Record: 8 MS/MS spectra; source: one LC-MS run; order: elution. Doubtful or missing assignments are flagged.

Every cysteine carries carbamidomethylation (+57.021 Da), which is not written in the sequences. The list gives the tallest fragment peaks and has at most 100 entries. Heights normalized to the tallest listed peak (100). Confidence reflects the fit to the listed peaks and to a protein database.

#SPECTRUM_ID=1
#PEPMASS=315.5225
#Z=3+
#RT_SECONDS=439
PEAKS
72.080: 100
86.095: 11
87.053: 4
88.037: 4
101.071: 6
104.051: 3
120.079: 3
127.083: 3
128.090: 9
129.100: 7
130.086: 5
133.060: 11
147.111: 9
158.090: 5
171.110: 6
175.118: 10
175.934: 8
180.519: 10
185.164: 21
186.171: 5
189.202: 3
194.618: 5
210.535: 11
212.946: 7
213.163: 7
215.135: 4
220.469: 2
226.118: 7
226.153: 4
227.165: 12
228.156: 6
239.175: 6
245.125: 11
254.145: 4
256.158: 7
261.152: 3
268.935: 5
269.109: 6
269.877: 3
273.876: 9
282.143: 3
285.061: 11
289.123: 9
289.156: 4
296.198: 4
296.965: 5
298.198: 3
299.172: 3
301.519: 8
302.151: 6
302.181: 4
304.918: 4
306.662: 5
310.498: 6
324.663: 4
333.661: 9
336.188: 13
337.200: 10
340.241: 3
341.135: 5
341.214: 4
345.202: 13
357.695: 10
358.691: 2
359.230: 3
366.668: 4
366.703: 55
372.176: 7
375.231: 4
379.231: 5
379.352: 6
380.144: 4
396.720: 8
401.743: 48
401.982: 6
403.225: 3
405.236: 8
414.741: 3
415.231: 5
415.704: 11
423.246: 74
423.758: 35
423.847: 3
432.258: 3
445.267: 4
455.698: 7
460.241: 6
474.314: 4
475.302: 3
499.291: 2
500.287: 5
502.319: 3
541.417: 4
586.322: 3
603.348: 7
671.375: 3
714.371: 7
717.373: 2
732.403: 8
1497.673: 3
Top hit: VLEEK[+43.0058]RK (90%)
Matched peaks:
72.080,immonium V
86.095,immonium L/I
130.086,y1-NH3
147.111,y1
185.164,a2
213.163,b2
302.181,y4++
357.695,y5-H2O++
366.703,y5++
372.176,int(LEE)
423.246,y6++
474.314,y3
586.322,y4-NH3
603.348,y4
732.403,y5

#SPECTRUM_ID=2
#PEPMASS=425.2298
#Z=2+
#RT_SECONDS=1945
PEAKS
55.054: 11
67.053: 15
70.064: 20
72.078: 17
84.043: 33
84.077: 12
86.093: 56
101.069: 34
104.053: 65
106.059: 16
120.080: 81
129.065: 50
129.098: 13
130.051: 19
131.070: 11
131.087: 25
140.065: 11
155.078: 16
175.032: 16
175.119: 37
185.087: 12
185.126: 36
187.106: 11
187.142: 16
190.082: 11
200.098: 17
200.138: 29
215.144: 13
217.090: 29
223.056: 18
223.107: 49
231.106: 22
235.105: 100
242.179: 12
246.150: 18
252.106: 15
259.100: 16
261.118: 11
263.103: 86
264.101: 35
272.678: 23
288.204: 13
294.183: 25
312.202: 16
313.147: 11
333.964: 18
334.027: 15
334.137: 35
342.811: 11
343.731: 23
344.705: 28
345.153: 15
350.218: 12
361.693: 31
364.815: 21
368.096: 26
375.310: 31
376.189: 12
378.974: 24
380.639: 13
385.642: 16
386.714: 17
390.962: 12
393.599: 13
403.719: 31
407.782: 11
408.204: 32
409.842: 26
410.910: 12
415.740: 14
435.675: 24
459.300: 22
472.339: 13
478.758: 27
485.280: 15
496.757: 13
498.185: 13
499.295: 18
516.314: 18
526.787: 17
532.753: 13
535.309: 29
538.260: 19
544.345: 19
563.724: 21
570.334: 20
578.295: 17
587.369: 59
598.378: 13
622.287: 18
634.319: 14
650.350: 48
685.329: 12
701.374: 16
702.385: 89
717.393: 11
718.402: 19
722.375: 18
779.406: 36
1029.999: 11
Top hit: FDAGK[+43.0058]LR (90%)
Matched peaks:
86.093,immonium L/I
120.080,immonium F
175.119,y1
235.105,a2
263.103,b2
288.204,y2
294.183,y5++
334.137,b3
459.300,y3
499.295,y4-NH3
570.334,y5-NH3
587.369,y5
702.385,y6

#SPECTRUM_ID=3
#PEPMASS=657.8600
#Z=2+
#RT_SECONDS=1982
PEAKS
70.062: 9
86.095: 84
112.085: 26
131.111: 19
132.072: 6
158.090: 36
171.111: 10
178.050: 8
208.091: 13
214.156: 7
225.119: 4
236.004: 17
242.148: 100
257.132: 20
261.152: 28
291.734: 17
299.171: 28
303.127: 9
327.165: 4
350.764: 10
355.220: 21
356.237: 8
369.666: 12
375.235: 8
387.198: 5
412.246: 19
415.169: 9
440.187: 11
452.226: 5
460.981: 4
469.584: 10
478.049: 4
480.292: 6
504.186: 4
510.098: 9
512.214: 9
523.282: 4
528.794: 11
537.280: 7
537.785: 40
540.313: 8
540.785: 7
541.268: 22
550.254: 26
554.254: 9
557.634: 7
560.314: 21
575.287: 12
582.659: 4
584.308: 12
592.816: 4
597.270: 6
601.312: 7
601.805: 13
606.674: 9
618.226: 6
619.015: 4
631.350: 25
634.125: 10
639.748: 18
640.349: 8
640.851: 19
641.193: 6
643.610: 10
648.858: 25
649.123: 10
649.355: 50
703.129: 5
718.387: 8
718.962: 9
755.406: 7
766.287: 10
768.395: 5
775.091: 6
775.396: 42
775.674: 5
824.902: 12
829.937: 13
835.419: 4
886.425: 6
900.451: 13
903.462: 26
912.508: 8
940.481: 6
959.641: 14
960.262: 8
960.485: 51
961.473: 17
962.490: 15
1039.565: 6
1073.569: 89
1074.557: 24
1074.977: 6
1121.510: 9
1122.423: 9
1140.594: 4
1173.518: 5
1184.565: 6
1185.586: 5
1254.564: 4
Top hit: IQLGQGSAGQVT[+27.9949]K (85%)
Matched peaks:
86.095,immonium L/I
214.156,a2
242.148,b2
299.171,int(QLG)
452.226,y9++
523.282,b5-NH3
537.280,y11++
540.313,b5
560.314,y5
601.312,y12++
631.350,y6
648.858,precursor-H2O++
718.387,y7
755.406,b8
775.396,y8
886.425,y9-NH3
903.462,y9
940.481,b10
960.485,y10
1039.565,b11
1073.569,y11

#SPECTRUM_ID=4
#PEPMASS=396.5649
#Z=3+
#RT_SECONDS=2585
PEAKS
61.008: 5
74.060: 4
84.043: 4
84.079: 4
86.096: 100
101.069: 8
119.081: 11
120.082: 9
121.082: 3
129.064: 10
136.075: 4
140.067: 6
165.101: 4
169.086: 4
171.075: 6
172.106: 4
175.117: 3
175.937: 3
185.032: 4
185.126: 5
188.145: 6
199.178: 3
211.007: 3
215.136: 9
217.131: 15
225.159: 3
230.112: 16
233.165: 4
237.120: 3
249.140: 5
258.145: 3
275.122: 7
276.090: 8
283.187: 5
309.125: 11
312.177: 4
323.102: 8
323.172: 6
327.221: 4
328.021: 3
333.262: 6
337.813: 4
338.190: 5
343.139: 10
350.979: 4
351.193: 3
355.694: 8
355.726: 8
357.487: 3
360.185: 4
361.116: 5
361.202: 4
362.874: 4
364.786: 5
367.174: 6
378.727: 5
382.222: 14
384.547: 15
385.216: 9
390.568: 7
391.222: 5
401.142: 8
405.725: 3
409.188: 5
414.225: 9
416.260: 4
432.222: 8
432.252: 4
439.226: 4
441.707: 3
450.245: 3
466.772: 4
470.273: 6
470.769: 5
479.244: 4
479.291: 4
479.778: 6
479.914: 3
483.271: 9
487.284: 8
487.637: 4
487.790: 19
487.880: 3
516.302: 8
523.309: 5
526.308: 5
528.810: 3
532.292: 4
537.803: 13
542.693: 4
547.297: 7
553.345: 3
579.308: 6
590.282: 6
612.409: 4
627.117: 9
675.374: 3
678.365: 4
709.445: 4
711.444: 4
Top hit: unknown

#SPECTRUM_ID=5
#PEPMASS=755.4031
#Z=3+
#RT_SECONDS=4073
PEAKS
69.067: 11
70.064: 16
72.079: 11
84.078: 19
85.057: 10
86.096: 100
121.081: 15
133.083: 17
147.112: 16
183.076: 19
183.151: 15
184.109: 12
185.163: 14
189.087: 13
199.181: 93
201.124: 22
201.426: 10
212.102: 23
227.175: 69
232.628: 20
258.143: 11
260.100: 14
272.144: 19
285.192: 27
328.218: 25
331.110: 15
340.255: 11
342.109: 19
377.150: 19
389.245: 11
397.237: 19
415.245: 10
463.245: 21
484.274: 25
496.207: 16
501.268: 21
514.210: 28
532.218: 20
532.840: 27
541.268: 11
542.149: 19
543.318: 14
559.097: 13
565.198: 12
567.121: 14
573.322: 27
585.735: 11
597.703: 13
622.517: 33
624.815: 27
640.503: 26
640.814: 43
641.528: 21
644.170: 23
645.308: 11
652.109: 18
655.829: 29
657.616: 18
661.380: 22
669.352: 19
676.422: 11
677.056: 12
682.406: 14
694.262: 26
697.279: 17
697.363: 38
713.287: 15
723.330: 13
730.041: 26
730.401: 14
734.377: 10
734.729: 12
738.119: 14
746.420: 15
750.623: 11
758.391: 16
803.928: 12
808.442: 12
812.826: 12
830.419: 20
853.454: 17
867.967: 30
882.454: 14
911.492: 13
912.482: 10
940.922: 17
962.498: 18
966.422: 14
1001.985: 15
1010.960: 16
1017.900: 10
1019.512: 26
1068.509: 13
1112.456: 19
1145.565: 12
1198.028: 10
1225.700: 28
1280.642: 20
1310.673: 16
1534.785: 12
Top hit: LISTS[+27.9949]EVILPNSENTVGGHLR (20%); alternatively LIS[+27.9949]TSEVILPNSENTVGGHLR (10%); alternatively LIST[+27.9949]SEVILPNSENTVGGHLR (5%)
Localization is not certain.
Matched peaks, assuming the first:
70.064,immonium P
72.079,immonium V
86.096,immonium L/I
199.181,a2
227.175,b2
258.143,int(TVG)
397.237,b4-H2O
640.814,y12++
697.363,y13++
730.401,a7
758.391,b7
853.454,y8
867.967,y16++
1019.512,y19++
1280.642,y12

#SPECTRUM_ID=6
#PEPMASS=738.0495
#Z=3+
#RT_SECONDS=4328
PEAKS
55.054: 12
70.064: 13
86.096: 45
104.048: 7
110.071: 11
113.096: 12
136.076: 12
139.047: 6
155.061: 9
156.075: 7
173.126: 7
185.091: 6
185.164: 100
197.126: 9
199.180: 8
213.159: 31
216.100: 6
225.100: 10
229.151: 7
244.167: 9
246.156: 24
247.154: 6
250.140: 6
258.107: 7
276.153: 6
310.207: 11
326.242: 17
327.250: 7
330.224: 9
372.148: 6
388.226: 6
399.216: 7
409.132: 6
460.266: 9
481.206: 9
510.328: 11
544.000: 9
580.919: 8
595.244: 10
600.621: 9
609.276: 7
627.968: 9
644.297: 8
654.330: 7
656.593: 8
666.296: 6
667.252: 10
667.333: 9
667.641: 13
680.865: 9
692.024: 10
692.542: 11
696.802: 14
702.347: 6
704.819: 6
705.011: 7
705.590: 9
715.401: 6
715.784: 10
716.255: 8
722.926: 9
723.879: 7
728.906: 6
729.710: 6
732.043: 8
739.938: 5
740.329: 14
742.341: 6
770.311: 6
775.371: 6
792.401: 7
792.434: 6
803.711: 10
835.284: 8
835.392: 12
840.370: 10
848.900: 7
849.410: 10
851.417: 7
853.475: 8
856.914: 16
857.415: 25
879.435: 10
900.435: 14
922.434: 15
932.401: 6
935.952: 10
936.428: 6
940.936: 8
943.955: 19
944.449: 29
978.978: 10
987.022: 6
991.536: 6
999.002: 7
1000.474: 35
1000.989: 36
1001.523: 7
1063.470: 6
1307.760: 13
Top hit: VLISSPTWGNHK[+43.0058]NIFNDAR (30%)
Matched peaks:
70.064,immonium P
86.096,immonium L/I
110.071,immonium H
185.164,a2
213.159,b2
246.156,y2
326.242,b3
732.043,precursor-H2O+++
849.410,y7
856.914,y14++
857.415,y14++ isotope
900.435,y15++
943.955,y16++
944.449,y16++ isotope
1000.474,y17++

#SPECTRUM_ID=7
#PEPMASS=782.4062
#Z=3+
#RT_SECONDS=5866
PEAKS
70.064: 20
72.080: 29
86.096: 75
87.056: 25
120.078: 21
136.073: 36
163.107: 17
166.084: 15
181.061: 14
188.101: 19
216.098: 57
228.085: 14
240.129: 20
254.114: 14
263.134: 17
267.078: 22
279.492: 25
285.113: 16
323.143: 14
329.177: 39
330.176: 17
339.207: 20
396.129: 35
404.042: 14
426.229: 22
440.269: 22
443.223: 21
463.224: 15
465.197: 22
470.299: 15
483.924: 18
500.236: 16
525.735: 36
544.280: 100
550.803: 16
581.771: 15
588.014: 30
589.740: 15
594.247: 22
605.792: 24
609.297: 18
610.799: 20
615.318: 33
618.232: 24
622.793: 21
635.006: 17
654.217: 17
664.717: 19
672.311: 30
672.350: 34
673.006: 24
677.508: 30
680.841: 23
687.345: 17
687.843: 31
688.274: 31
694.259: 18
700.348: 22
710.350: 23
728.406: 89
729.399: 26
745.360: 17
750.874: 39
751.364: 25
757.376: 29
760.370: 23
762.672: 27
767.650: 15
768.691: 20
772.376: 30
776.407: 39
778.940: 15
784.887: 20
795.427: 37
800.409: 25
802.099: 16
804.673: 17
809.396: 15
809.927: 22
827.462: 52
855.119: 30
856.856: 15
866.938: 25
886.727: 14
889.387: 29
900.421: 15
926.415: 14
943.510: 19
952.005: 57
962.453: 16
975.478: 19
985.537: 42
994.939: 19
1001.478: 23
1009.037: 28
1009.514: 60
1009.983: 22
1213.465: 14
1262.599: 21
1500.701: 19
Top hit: TNLNPSEVGDIVVGTVLAPGSQR with a sodium ion in place of a proton (+21.982 Da) (unlocalised) (40%)
Matched peaks:
70.064,immonium P
72.080,immonium V
86.096,immonium L/I
87.056,immonium N
188.101,a2
216.098,b2
329.177,b3
443.223,b4
544.280,y5
609.297,b6-H2O
615.318,y6
728.406,y7
776.407,precursor-H2O+++
795.427,y16++
827.462,y8
952.005,y19++
985.537,y10
1009.037,y20++
1500.701,b15-H2O

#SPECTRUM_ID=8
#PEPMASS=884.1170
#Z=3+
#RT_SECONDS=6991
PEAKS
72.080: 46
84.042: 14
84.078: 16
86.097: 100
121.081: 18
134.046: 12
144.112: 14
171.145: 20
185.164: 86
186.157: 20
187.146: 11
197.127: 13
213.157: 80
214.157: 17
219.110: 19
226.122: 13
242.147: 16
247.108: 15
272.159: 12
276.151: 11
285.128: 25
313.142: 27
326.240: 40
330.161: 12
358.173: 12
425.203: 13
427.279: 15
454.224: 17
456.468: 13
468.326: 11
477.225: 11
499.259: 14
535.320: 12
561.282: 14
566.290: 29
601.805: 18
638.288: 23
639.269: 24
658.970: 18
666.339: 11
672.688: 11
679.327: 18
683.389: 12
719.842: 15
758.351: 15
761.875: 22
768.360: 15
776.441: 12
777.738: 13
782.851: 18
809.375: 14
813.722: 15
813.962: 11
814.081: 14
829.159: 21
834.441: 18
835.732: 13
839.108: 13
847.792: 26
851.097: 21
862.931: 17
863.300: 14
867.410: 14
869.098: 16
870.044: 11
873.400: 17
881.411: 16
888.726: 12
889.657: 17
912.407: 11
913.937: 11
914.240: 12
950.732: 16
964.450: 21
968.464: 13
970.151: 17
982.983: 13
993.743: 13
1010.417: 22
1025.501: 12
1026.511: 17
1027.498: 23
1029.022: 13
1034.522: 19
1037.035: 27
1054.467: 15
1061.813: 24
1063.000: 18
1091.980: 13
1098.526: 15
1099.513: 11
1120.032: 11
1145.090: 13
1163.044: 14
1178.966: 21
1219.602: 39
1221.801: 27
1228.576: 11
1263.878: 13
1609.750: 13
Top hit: no confident match

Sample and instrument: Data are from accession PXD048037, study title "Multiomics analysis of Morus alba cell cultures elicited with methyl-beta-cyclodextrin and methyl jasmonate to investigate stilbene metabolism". The specimen is from Morus alba. Experimental condition: material: suspension culture cells; extract: total protein, phenol extraction, tryptic digest. Proteins were proteolysed with trypsin. Fragment spectra were generated by CID and measured on 6550 iFunnel Q-TOF LC/MS.